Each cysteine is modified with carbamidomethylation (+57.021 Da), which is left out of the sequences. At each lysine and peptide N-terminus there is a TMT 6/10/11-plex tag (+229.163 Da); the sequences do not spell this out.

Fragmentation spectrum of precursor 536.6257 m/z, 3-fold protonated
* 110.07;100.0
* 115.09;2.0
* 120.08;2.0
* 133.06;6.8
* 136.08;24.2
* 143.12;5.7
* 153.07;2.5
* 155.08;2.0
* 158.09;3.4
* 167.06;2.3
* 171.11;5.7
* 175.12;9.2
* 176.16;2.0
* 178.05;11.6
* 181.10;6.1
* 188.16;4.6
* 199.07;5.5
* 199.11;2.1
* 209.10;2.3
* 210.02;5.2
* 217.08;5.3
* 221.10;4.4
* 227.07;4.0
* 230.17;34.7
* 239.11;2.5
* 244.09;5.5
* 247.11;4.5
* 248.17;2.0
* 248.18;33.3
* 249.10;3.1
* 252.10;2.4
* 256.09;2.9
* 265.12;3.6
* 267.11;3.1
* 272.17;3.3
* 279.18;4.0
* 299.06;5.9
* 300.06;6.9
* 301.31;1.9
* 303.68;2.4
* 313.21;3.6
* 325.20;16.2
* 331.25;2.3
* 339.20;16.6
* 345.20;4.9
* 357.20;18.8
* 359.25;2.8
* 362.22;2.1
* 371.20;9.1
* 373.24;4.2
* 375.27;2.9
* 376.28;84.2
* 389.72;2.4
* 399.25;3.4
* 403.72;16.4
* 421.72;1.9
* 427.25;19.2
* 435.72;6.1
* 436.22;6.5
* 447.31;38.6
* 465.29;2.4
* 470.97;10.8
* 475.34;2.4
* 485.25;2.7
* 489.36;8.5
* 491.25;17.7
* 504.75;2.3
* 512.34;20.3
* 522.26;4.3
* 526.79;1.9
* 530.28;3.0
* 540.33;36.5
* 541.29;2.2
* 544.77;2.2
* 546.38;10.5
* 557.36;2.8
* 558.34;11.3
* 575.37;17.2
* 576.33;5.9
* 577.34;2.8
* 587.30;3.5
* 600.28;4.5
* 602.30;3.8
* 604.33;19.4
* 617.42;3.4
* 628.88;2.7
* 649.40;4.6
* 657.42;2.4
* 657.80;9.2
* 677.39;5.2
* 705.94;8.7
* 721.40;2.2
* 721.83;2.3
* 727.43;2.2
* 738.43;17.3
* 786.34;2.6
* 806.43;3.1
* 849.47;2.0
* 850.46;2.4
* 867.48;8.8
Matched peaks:
  376.28 y1 +K
  447.31 y2 +A
  575.37 y3 +Q
  738.43 y4 +Y
  867.48 y5 +E
  491.25 b2 +M(ox)N
  604.33 b3 +L
  371.20 b4 2+ +H
  435.72 b5 2+ +E
  359.25 y1-NH3
  557.36 y3-H2O
  558.34 y3-NH3
  721.40 y4-NH3
  849.47 y5-H2O
  427.25 b2-CH4SO
  540.33 b3-CH4SO
  677.39 b4-CH4SO
  806.43 b5-CH4SO
  239.11 int HE-CO
  249.10 int HE-H2O
  267.11 int HE
  110.07 imm(H)
  136.08 imm(Y)
  230.17 intact tag
  436.22 b5 2+ isotope
Suggested sequence: M(ox)NLHEYQAK
Reliability: confident, 99%
Competing matches: none in contention
Theoretical neutral mass: 1606.8543 Da | Precursor mass error: +0.6 ppm | Bonds covered: 7 of 8 | Observed mass: 1606.855 Da | Order taken from the database: M1-N2

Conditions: The protein sample was treated with trypsin for digestion.